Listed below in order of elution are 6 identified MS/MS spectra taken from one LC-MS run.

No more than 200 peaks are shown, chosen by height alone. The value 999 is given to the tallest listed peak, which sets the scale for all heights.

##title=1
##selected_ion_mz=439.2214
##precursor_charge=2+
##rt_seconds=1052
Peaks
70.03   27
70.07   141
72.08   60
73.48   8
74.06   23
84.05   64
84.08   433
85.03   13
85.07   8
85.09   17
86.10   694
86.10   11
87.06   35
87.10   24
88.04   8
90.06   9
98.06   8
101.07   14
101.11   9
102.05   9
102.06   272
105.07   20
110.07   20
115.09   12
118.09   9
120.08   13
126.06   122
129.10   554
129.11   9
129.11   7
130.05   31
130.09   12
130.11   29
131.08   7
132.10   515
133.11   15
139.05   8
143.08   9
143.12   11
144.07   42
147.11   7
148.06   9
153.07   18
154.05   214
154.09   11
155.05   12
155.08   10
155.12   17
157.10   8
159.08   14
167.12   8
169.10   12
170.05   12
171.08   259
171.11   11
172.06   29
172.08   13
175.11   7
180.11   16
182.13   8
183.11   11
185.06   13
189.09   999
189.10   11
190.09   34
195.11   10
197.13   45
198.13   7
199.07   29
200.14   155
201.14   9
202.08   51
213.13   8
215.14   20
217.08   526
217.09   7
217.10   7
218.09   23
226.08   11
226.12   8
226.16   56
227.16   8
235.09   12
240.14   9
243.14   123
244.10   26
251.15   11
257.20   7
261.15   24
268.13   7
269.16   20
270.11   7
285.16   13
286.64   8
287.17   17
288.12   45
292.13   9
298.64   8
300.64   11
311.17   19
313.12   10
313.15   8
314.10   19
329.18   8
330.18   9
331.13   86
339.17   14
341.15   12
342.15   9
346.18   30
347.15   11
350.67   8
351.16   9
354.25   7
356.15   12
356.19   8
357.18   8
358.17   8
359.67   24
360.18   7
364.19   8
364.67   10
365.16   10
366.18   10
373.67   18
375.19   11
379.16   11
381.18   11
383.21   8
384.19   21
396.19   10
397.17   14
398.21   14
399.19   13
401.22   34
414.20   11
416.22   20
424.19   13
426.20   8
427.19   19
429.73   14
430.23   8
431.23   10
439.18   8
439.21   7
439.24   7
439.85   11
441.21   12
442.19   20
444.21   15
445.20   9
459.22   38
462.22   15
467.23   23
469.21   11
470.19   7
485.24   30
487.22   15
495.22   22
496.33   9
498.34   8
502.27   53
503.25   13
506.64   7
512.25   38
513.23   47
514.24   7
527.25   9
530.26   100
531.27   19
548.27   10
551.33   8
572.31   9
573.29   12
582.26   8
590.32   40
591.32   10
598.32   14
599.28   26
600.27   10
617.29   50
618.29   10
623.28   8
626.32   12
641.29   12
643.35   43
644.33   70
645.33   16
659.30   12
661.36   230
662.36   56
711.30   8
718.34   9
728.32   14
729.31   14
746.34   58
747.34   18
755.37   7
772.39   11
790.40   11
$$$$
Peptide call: SEAKSNEL - secure
Mods: none
Measured neutral mass: 876.428 Da
Peak annotations:
| m/z | ion |
|---|---|
| 189.09 | a2 |
| 86.10 | immonium L/I |
| 217.08 | b2 |
| 132.10 | y1 |
| 84.08 | immonium K-NH3 |
| 102.06 | immonium E |
| 661.36 | y6 |
| 200.14 | internal AK |
| 243.14 | y2-H2O |
| 331.13 | internal SNE |
| 644.33 | y6-NH3 |
| 84.05 | immonium E-H2O |
| 746.34 | b7 |
| 662.36 | y6 isotope |
| 202.08 | internal SN |
| 617.29 | b6 |
| 288.12 | b3 |
| 643.35 | y6-H2O |
| 590.32 | y5 |
| 459.22 | internal KSNE |
| 87.06 | immonium N |
| 190.09 | a2 isotope |
| 401.22 | internal AKSN |
| 485.24 | b5-H2O |
| 199.07 | b2-H2O |
| 599.28 | b6-H2O |
| 244.10 | internal NE |
| 87.10 | immonium L/I isotope |
| 261.15 | y2 |
| 218.09 | b2 isotope |
| 416.22 | b4 |
| 269.16 | internal AKS-H2O |
| 311.17 | internal EAK-H2O |
| 373.67 | b7²⁺ |
| 747.34 | b7 isotope |
| 287.17 | internal AKS |
| 85.09 | immonium K-NH3 isotope |
| 645.33 | y6-NH3 isotope |
| 444.21 | y4-H2O |
| 133.11 | y1 isotope |
| 462.22 | y4 |
| 398.21 | b4-H2O |
| 729.31 | b7-NH3 |
| 728.32 | b7-H2O |
| 503.25 | b5 |
| 399.19 | b4-NH3 |
| 573.29 | y5-NH3 |
| 375.19 | y3 |
| 300.64 | b6-NH3²⁺ |
| 226.08 | internal NE-H2O |
| 772.39 | y7-H2O |
| 790.40 | y7 |
| 618.29 | b6 isotope |
| 313.12 | internal SNE-H2O |
| 600.27 | b6-NH3 |
| 591.32 | y5 isotope |
| 364.67 | b7-H2O²⁺ |
| 365.16 | b7-NH3²⁺ |
| 201.14 | internal AK isotope |
| 572.31 | y5-H2O |
| 101.11 | immonium K |
| 330.18 | internal KSN |
| 445.20 | y4-NH3 |
| 718.34 | a7 |
| 357.18 | y3-H2O |
| 329.18 | internal EAK |
| 270.11 | b3-H2O |

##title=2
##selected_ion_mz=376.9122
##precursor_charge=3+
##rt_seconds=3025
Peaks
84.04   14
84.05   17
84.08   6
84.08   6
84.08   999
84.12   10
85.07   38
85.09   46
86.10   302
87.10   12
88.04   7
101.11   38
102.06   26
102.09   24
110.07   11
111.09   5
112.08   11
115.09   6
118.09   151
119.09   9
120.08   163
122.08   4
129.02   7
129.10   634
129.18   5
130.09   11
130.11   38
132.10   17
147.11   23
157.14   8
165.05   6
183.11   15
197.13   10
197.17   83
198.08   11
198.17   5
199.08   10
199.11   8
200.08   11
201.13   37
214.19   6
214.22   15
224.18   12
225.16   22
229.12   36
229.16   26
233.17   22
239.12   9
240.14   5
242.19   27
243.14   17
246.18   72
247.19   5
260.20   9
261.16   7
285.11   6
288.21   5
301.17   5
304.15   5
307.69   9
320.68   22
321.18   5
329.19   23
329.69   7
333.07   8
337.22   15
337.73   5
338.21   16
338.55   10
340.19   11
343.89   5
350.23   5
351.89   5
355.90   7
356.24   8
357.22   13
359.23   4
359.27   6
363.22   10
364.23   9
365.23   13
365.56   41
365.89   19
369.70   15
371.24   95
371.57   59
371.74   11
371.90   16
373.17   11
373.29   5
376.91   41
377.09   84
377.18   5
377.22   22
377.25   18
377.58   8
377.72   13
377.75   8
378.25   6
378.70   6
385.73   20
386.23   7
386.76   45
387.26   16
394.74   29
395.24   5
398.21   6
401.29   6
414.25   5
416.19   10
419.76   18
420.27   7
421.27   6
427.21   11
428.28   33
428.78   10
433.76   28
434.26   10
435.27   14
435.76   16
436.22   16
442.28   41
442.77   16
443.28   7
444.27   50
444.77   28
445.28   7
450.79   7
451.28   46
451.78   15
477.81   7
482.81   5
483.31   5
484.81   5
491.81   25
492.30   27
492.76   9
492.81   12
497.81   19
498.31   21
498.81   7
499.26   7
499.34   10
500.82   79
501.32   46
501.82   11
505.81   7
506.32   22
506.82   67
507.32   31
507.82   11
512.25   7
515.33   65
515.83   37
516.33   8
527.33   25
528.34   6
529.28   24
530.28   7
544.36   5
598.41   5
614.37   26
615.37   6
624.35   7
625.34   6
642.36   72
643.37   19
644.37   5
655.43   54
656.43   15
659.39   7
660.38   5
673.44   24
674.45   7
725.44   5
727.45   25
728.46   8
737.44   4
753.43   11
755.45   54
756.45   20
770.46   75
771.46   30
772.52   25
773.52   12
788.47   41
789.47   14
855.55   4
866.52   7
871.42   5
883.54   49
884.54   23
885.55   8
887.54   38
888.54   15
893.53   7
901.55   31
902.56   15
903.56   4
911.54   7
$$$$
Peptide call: KLDGSRLIKV - secure
Mods: none
Measured neutral mass: 1127.715 Da
Peak annotations:
| m/z | ion |
|---|---|
| 84.08 | immonium K-NH3 |
| 86.10 | immonium L/I |
| 118.09 | y1 |
| 371.24 | p-NH3³⁺ |
| 500.82 | y9²⁺ |
| 770.46 | b7 |
| 246.18 | y2 |
| 371.57 | p-NH3³⁺ isotope |
| 444.27 | y8²⁺ |
| 883.54 | b8 |
| 501.32 | y9²⁺ isotope |
| 85.09 | immonium K-NH3 isotope |
| 386.76 | y7²⁺ |
| 376.91 | p³⁺ |
| 442.28 | b8²⁺ |
| 887.54 | y8 |
| 101.11 | a1 |
| 771.46 | b7 isotope |
| 444.77 | y8²⁺ isotope |
| 433.76 | b8-NH3²⁺ |
| 492.30 | y9-NH3²⁺ |
| 242.19 | b2 |
| 229.16 | y2-NH3 |
| 491.81 | y9-H2O²⁺ |
| 884.54 | b8 isotope |
| 329.19 | b6²⁺ |
| 225.16 | b2-NH3 |
| 320.68 | b6-NH3²⁺ |
| 506.32 | b9²⁺ |
| 498.31 | b9-NH3²⁺ isotope |
| 385.73 | b7²⁺ |
| 497.81 | b9-NH3²⁺ |
| 442.77 | b8²⁺ isotope |
| 371.90 | p-NH3³⁺ 2nd isotope |
| 387.26 | y7²⁺ isotope |
| 435.76 | y8-NH3²⁺ |
| 888.54 | y8 isotope |
| 435.27 | y8-H2O²⁺ |
| 357.22 | b3 |
| 224.18 | b2-H2O |
| 492.81 | y9-NH3²⁺ isotope |
| 87.10 | immonium L/I isotope |
| 340.19 | b3-NH3 |
| 501.82 | y9²⁺ 2nd isotope |
| 753.43 | b7-NH3 |
| 373.17 | internal LDGS |
| 434.26 | b8-NH3²⁺ isotope |
| 416.19 | internal DGSR |
| 119.09 | y1 isotope |
| 885.55 | b8 2nd isotope |
| 199.11 | b4-NH3²⁺ |
| 443.28 | b8²⁺ 2nd isotope |
| 329.69 | b6²⁺ isotope |
| 386.23 | b7²⁺ isotope |
| 866.52 | b8-NH3 |
| 498.81 | b9-NH3²⁺ 2nd isotope |
| 88.04 | immonium D |
| 445.28 | y8²⁺ 2nd isotope |
| 214.19 | a2 |
| 359.27 | y3 |
| 247.19 | y2 isotope |
| 301.17 | internal GSR |
| 321.18 | b6-NH3²⁺ isotope |
| 414.25 | internal GSRL |
| 855.55 | a8 |

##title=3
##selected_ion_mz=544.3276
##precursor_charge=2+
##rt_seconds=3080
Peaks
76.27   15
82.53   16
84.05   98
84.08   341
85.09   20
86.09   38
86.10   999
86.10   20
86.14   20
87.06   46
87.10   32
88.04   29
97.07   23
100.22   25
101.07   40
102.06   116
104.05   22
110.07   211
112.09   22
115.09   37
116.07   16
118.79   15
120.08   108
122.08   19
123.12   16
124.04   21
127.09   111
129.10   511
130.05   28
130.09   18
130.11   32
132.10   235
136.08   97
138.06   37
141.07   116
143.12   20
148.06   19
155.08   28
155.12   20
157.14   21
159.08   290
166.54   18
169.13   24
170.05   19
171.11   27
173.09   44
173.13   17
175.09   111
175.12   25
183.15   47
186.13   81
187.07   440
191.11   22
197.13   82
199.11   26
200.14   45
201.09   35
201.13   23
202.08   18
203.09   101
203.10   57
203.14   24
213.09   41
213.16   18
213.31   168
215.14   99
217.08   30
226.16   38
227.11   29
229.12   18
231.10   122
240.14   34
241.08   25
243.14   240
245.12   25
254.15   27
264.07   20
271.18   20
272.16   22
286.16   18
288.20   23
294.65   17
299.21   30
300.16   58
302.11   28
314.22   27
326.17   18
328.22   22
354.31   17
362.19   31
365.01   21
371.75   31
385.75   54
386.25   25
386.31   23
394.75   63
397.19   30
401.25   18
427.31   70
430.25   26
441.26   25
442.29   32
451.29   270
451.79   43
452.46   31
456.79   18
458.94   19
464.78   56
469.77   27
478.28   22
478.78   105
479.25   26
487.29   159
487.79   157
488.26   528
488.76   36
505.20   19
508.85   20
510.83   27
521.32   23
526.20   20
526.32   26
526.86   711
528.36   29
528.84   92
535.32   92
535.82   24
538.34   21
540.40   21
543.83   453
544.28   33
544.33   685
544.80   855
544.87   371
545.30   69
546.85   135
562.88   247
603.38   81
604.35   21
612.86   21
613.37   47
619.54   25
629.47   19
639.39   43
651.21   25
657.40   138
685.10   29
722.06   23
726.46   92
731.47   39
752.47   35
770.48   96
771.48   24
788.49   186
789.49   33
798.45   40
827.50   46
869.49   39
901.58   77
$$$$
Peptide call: GELGKKITEL - secure
Mods: none
Measured neutral mass: 1086.641 Da
Peak annotations:
| m/z | ion |
|---|---|
| 86.10 | immonium L/I |
| 544.33 | p²⁺ |
| 187.07 | b2 |
| 84.08 | immonium K-NH3 |
| 159.08 | a2 |
| 451.29 | y8²⁺ |
| 243.14 | y2-H2O |
| 132.10 | y1 |
| 788.49 | y7 |
| 102.06 | immonium E |
| 478.78 | b9²⁺ |
| 84.05 | immonium E-H2O |
| 770.48 | y7-H2O |
| 535.32 | p-H2O²⁺ |
| 726.46 | b7 |
| 603.38 | y5 |
| 901.58 | y8 |
| 427.31 | internal LGKK |
| 394.75 | y7²⁺ |
| 300.16 | b3 |
| 385.75 | y7-H2O²⁺ |
| 613.37 | b6 |
| 827.50 | b8 |
| 451.79 | y8²⁺ isotope |
| 731.47 | y6 |
| 789.49 | y7 isotope |
| 442.29 | y8-H2O²⁺ |
| 362.19 | y3 |
| 299.21 | internal LGK |
| 469.77 | b9-H2O²⁺ |
| 314.22 | internal GKK |
| 386.25 | y7-H2O²⁺ isotope |
| 535.82 | p-H2O²⁺ isotope |
| 771.48 | y7-H2O isotope |
| 272.16 | a3 |
| 85.09 | immonium K-NH3 isotope |

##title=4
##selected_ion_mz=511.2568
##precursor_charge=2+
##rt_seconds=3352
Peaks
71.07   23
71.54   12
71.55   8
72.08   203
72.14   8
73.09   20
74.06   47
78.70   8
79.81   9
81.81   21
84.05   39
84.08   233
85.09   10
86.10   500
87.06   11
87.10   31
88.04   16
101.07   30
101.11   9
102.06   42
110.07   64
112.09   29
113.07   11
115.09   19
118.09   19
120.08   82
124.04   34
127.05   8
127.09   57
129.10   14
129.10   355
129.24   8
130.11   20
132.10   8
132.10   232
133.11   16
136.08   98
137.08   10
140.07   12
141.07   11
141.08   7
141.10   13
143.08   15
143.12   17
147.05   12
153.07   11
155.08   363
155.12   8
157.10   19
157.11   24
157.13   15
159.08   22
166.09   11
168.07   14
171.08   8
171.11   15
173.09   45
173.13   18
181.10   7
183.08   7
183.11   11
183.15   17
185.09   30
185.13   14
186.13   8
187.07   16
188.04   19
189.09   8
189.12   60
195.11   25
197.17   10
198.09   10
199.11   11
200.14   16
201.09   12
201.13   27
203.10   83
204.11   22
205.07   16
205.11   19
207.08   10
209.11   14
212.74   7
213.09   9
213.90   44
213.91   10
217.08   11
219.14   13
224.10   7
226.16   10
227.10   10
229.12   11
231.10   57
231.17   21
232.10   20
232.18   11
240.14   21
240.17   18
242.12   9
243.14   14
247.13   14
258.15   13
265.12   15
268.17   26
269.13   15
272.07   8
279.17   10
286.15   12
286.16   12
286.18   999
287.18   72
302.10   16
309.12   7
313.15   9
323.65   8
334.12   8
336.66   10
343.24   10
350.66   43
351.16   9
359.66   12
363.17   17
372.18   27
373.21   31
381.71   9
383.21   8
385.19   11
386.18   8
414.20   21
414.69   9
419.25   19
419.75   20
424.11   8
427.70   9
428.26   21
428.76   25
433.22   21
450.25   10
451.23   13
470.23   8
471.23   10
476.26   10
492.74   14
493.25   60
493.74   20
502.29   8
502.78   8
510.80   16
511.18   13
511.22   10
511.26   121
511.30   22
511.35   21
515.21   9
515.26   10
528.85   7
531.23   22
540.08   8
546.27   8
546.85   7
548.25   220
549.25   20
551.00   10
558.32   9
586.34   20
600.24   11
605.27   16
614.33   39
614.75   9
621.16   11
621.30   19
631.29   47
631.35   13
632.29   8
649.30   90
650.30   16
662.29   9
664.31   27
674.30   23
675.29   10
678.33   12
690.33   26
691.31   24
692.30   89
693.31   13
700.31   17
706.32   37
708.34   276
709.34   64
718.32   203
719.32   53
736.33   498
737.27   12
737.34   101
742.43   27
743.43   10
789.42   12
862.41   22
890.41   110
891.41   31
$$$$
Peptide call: REFDTSPGL - secure
Mods: none
Measured neutral mass: 1020.499 Da
Peak annotations:
| m/z | ion |
|---|---|
| 286.18 | y3 |
| 86.10 | immonium L/I |
| 736.33 | b6 |
| 155.08 | internal PG |
| 708.34 | a6 |
| 132.10 | y1 |
| 548.25 | b4 |
| 718.32 | b6-H2O |
| 511.26 | p²⁺ |
| 890.41 | b8 |
| 737.34 | b6 isotope |
| 649.30 | b5 |
| 120.08 | immonium F |
| 287.18 | y3 isotope |
| 709.34 | a6 isotope |
| 189.12 | y2 |
| 127.09 | internal PG-CO |
| 719.32 | b6-H2O isotope |
| 631.29 | b5-H2O |
| 74.06 | immonium T |
| 102.06 | immonium E |
| 84.05 | immonium E-H2O |
| 373.21 | y4 |
| 87.10 | immonium L/I isotope |
| 891.41 | b8 isotope |
| 185.09 | internal SP |
| 112.09 | immonium R-NH3 |
| 268.17 | y3-H2O |
| 862.41 | a8 |
| 531.23 | b4-NH3 |
| 433.22 | b3 |
| 549.25 | b4 isotope |
| 621.30 | a5 |
| 157.10 | internal SP-CO |
| 650.30 | b5 isotope |
| 88.04 | immonium D |
| 133.11 | y1 isotope |
| 171.11 | y2-H2O |
| 269.13 | b2-NH3 |
| 359.66 | b6-H2O²⁺ |
| 286.15 | b2 |
| 217.08 | internal DT |
| 242.12 | internal SPG |
| 189.09 | internal TS |
| 632.29 | b5-H2O isotope |
| 171.08 | internal TS-H2O |
| 224.10 | internal SPG-H2O |

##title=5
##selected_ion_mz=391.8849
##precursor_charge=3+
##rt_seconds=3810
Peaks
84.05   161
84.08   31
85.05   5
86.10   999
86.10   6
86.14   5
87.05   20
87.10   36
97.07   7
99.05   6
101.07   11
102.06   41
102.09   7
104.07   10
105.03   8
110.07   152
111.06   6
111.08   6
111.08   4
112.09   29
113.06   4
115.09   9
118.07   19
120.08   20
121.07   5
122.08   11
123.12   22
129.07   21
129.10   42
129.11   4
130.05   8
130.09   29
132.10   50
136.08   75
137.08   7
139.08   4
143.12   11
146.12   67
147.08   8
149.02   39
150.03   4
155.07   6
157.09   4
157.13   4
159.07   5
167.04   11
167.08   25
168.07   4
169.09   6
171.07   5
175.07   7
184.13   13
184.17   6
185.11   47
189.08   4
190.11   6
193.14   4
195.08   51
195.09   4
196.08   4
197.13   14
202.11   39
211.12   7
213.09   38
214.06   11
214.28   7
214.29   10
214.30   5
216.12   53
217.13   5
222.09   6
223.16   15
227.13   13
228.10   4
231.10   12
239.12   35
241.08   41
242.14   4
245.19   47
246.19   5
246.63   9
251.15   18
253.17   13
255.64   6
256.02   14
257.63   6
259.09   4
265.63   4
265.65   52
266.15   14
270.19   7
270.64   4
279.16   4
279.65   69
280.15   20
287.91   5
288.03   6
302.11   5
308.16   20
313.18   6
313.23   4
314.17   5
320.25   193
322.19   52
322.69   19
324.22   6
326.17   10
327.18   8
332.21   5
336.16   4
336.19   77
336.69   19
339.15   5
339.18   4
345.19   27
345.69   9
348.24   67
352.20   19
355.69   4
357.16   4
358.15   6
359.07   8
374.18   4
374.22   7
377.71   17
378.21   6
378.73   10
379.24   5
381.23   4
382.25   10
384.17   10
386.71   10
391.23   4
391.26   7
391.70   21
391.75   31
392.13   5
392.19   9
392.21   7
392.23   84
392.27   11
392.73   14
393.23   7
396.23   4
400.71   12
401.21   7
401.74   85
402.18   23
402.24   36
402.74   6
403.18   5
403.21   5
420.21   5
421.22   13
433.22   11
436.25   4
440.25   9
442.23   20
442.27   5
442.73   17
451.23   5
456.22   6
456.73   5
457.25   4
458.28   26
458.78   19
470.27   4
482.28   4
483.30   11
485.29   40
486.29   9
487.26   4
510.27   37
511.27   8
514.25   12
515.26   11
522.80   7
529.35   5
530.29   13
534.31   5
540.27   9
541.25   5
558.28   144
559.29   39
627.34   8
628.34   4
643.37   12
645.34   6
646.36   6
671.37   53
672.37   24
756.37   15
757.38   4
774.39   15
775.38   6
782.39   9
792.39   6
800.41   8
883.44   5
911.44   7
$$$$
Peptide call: EEVLSLLEEL - probable
Mods: none
Measured neutral mass: 1172.633 Da
Peak annotations:
| m/z | ion |
|---|---|
| 86.10 | immonium L/I |
| 84.05 | immonium E-H2O |
| 558.28 | b5 |
| 671.37 | b6 |
| 132.10 | y1 |
| 241.08 | b2-H2O |
| 102.06 | a1 |
| 559.29 | b5 isotope |
| 672.37 | b6 isotope |
| 530.29 | a5 |
| 231.10 | a2 |
| 643.37 | a6 |
| 540.27 | b5-H2O |
| 358.15 | b3 |
| 85.05 | immonium E-H2O isotope |
| 259.09 | b2 |

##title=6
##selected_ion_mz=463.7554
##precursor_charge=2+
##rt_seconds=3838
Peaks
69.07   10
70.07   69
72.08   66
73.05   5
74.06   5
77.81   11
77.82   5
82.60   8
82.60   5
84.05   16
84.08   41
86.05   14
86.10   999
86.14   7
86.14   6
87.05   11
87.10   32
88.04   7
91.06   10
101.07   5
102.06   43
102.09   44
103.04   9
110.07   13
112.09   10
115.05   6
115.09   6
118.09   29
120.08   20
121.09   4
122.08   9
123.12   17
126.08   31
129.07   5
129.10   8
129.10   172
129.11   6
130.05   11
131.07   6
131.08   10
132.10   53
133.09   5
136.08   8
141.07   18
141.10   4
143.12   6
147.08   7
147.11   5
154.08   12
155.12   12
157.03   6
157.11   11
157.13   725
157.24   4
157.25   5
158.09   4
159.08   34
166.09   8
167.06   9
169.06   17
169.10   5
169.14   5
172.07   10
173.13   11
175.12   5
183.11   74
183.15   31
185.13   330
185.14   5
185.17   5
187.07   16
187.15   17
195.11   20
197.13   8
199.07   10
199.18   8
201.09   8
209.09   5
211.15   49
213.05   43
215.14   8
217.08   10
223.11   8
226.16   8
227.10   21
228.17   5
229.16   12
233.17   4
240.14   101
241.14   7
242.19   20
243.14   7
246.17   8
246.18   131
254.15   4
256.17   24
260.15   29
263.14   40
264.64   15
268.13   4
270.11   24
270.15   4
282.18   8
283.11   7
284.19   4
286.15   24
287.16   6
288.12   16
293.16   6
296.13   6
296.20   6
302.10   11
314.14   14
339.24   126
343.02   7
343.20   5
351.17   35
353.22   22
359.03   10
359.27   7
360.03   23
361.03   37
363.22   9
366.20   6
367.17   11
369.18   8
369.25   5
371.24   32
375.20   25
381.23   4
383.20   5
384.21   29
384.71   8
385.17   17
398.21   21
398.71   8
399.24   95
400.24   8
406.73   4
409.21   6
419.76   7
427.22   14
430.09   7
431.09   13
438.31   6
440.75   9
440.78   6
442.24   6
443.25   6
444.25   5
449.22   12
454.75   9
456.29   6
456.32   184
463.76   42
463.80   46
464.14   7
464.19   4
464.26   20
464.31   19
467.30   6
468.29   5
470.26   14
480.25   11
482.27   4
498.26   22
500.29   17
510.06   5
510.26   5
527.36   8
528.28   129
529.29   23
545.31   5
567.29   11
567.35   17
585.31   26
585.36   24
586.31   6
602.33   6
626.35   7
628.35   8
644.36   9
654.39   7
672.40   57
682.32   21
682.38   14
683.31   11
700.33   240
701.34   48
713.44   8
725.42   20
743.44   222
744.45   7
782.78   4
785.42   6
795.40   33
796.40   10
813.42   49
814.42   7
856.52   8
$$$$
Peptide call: SAHALSDLL - secure
Mods: none
Measured neutral mass: 925.496 Da
Peak annotations:
| m/z | ion |
|---|---|
| 86.10 | immonium L/I |
| 132.10 | y1 |
| 463.76 | p²⁺ |
| 159.08 | b2 |
| 795.40 | b8 |
| 398.21 | b8²⁺ |
| 682.32 | b7 |
| 141.07 | b2-H2O |
| 110.07 | immonium H |
| 683.31 | b7 isotope |
| 567.29 | b6 |
| 796.40 | b8 isotope |
| 131.08 | a2 |
| 454.75 | p-H2O²⁺ |
| 398.71 | b8²⁺ isotope |
| 88.04 | immonium D |
Probable co-eluting peptide: ALASEPLKV, charge 2, m/z 464.28; its peaks: y1 118.09, b2 185.13, y2 246.18, b3 256.17, b4 343.20, y3 359.27, y4 456.32, y5 585.36, y6 672.40, b7 682.38, y7 743.44, y8 856.52

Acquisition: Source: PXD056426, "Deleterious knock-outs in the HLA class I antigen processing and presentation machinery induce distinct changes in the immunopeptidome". Organism(s): Homo sapiens. Undigested sample; no protease applied. Fragment spectra were generated by HCD and measured on Q Exactive HF.